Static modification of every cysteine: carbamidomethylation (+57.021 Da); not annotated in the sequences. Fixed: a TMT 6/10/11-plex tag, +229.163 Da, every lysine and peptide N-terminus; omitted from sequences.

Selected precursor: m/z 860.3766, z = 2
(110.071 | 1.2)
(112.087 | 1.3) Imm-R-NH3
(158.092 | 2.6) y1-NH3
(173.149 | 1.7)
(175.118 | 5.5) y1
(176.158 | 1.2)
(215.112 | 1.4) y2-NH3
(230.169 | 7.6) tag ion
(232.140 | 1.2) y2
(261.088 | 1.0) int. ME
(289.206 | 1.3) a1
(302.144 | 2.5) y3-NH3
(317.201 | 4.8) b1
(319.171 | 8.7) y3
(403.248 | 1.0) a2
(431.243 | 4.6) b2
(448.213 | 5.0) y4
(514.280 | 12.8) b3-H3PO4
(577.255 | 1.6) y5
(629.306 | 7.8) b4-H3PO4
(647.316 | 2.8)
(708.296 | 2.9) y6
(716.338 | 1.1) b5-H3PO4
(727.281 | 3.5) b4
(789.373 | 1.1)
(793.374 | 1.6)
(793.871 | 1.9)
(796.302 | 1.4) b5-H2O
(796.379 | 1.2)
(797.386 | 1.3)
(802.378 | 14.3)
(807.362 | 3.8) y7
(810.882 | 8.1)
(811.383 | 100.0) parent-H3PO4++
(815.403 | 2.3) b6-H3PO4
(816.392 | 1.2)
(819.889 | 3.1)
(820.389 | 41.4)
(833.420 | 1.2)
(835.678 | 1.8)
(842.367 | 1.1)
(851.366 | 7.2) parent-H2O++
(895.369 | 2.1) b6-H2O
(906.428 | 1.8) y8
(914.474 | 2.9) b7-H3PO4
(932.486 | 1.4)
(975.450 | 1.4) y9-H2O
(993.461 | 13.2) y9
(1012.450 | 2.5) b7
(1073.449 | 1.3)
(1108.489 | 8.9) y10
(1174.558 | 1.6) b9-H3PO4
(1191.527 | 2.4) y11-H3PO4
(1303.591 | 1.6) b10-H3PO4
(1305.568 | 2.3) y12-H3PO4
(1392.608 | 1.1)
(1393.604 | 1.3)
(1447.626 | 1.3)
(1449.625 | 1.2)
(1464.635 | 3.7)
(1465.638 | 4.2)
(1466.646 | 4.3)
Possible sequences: {"SNT[Phospho]DSVVMEESGR": 0.99}
Mods: phosphorylation on T3
Monoisotopic mass: 1718.7385 Da
Bond coverage: 12 of 12
Taxon: Danio rerio
Measured neutral mass: 1718.739 Da
Order not fixed by the main ion series: none

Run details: Species sampled: Danio rerio. Recorded for this sample: material: liver; extract: IMAC phosphopeptide enrichment; tmt mix: wild type and elovl6 knockout livers. The digestion used trypsin. The mass spectrometer used was Q Exactive Plus, with HCD as the fragmentation method.